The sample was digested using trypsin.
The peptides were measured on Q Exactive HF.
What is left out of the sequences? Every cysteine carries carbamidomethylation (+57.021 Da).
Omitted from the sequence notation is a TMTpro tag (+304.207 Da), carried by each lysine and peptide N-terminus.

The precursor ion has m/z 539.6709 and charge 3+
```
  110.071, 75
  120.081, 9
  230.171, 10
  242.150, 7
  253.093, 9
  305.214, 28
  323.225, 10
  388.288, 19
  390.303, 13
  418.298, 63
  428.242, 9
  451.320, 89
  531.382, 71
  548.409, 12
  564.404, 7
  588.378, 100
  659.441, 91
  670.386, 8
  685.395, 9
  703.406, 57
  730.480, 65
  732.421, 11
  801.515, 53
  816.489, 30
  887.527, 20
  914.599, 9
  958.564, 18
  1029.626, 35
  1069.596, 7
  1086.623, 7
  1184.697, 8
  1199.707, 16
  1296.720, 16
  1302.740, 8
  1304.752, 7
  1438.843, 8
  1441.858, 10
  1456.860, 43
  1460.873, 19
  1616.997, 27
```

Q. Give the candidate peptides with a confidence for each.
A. ILQAALDHK (prob. 99%)

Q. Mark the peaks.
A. 451.32: y1; 588.38: y2; 703.41: y3; 816.49: y4; 887.53: y5; 958.56: y6; 1086.62: y7; 1199.71: y8; 418.30: b1; 531.38: b2; 659.44: b3; 730.48: b4; 801.52: b5; 914.60: b6; 1029.63: b7; 685.40: y3-H2O; 1069.60: y7-NH3; 390.30: a1; 1617.00: precursor; 242.15: LQ internal; 253.09: DH internal; 110.07: imm(H); 305.21: cleaved tag

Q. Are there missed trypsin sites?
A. Missed sites: 0.

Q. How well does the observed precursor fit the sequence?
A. Calculation gives m/z 539.6708, hence an error of +0.1 ppm.

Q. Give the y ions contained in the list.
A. y1, y2, y3, y4, y5, y6, y7 and y8.

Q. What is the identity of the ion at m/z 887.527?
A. The peak at m/z 887.527 is y5: the last 5 residues (ALDHK), charge 1+.